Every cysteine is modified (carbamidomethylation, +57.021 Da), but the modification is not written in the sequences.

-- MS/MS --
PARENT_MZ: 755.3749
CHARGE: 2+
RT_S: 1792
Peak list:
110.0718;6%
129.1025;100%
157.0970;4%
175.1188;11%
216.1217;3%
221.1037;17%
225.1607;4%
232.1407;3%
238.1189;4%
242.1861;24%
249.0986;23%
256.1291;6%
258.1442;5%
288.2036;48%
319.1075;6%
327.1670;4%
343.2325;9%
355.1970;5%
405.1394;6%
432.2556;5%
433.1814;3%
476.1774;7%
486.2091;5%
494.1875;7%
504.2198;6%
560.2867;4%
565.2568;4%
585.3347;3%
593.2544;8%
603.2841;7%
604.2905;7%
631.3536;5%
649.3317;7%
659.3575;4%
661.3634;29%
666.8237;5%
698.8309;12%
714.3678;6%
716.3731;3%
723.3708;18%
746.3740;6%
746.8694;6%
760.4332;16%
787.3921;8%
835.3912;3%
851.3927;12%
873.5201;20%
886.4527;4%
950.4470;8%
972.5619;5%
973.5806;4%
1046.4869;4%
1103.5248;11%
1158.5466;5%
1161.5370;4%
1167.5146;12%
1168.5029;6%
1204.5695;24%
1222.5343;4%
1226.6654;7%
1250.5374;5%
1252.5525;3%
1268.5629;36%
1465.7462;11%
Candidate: LKTGCVSDVM(ox)DLR - 99%
Mods: oxidation on M10; Mass error: +1.7 ppm; Intensity explained: 42%; Cleavages seen: 9 of 12; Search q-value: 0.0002; Protein: Electron transfer flavoprotein FAD-binding domain protein (etfA, B0MCQ6); Position in protein: 127-139; Taxon: Anaerostipes caccae; Order not shown by the fragments: G4-C5, V9-D11
Peak annotations: 175.1188 -> y_1, 225.1607 -> b_2-17, 242.1861 -> b_2, 288.2036 -> y_2, 319.1075 -> internal TGC, 343.2325 -> b_3, 560.2867 -> b_5, 585.3347 -> y_5-64, 649.3317 -> y_5, 659.3575 -> b_6, 698.8309 -> y_12^2+, 723.3708 -> precursor-64^2+, 746.3740 -> b_7, 746.8694 -> precursor-17^2+, 787.3921 -> y_7-64, 851.3927 -> y_7, 950.4470 -> y_8, 1046.4869 -> y_9-64, 1158.5466 -> b_11-64, 1167.5146 -> y_10, 1204.5695 -> y_11-64, 1222.5343 -> b_11, 1250.5374 -> y_11-18, 1268.5629 -> y_11

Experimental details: Species listed for the study: Anaerostipes caccae and Pseudoramibacter alactolyticus. Digestion: trypsin. Acquisition: HCD on Q Exactive.